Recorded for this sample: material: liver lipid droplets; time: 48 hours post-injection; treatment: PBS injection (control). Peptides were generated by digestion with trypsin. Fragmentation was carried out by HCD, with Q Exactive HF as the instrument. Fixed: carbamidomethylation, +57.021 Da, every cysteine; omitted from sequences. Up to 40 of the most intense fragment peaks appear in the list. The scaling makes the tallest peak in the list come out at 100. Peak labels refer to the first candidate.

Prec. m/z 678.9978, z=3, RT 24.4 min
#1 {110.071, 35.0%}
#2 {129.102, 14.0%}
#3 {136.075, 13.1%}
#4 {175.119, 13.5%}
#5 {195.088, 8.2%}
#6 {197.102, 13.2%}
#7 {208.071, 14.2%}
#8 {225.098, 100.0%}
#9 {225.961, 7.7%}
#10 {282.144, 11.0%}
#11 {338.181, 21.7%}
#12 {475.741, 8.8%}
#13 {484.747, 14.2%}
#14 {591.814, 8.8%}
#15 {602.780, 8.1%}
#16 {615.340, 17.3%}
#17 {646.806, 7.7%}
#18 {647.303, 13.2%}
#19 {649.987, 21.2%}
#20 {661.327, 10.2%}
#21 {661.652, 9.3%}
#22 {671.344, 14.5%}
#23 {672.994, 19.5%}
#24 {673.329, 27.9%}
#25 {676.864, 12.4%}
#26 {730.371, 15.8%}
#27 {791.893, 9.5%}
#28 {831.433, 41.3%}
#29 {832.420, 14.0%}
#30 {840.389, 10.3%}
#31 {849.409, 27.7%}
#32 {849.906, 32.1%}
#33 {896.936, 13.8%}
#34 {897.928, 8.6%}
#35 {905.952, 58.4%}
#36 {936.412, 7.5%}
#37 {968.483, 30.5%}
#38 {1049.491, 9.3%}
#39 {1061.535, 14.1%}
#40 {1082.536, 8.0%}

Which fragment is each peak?
175.119 -> y1; 730.371 -> y6; 831.433 -> y7; 968.483 -> y8; 484.747 -> y8^2+; 591.814 -> y10^2+; 676.864 -> y12^2+; 791.893 -> y14^2+; 849.409 -> y15^2+; 905.952 -> y16^2+; 649.987 -> y17^3+; 225.098 -> b2; 338.181 -> b3; 602.780 -> b11^2+; 475.741 -> y8-H2O^2+; 840.389 -> y15-H2O^2+; 896.936 -> y16-H2O^2+; 936.412 -> b9-H2O; 1049.491 -> b10-H2O; 197.102 -> a2; 672.994 -> precursor-H2O^3+; 673.329 -> precursor-NH3^3+; 110.071 -> imm. H; 849.906 -> y15^2+ 13C

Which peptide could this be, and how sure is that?
SHLDDDGLTLHTDAIQQR
How sure: 99%